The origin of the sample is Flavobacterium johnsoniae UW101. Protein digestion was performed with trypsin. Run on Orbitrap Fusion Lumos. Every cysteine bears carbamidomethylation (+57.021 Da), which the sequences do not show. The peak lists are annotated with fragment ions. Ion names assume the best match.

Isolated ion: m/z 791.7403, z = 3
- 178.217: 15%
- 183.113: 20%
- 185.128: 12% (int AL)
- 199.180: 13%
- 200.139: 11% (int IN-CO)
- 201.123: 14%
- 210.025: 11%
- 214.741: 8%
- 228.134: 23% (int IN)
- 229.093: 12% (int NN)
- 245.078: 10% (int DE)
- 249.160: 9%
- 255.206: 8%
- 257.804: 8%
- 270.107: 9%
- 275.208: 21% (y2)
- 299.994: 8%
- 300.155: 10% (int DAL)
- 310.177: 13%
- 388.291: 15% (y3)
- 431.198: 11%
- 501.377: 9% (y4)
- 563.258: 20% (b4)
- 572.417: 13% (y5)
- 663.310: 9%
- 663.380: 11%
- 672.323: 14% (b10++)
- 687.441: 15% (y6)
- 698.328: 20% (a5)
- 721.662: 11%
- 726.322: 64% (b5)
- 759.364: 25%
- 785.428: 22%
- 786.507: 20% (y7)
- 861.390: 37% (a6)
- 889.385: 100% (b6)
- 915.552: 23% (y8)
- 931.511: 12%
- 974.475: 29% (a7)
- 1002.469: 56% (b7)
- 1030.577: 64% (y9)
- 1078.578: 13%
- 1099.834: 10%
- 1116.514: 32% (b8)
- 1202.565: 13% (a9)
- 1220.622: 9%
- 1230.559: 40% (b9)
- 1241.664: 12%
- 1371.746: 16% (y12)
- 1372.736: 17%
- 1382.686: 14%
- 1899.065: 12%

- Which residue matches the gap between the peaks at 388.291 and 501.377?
  The spacing of 113.086 matches leucine or isoleucine (L/I), whose residue mass is 113.084.

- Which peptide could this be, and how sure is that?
  ERYNYYINNLDEVDALLKK
P(correct): 99%

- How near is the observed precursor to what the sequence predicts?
  Error in ppm: -0.9 (calculated m/z 791.7410).

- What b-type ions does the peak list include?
  b4, b5, b6, b7, b8, b9 and b10.